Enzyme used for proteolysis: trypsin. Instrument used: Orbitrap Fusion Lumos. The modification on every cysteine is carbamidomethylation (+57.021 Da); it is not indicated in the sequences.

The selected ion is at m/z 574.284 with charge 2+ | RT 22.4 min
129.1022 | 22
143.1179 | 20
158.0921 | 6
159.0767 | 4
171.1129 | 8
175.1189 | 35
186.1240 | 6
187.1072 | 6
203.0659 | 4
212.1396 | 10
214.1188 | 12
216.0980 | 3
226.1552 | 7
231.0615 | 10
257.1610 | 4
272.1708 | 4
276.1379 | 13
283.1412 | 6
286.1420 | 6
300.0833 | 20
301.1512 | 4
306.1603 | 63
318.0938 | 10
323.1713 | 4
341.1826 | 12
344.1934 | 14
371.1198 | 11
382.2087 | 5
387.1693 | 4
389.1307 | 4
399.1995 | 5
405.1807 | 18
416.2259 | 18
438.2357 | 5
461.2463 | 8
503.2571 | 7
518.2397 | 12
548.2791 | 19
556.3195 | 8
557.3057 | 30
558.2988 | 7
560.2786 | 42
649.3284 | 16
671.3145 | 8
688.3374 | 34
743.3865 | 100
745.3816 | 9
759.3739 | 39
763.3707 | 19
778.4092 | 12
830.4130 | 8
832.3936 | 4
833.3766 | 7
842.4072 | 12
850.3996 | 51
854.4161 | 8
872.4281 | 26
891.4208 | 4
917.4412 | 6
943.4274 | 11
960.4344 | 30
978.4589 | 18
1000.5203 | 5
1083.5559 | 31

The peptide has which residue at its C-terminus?
Arginine (R)

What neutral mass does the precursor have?
Neutral mass: 1146.553 Da; formula: (m/z − 1.00728) × 2.

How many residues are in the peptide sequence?
It has 9 residues.

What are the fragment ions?
175.1189: y_1 | 306.1603: y_2 | 518.2397: y_4 | 743.3865: y_6 | 872.4281: y_7 | 1000.5203: y_8 | 276.1379: b_2 | 405.1807: b_3 | 842.4072: b_7 | 158.0921: y_1-NH3 | 854.4161: y_7-H2O | 212.1396: b_2-CH4SO | 341.1826: b_3-CH4SO | 387.1693: b_3-H2O | 438.2357: b_4-CH4SO | 778.4092: b_7-CH4SO

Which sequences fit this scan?
M(ox)KEPKPDMR (99%)

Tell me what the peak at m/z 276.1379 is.
m/z 276.1379 is identified as b_2, representing the first 2 residues (MK), charge 1+.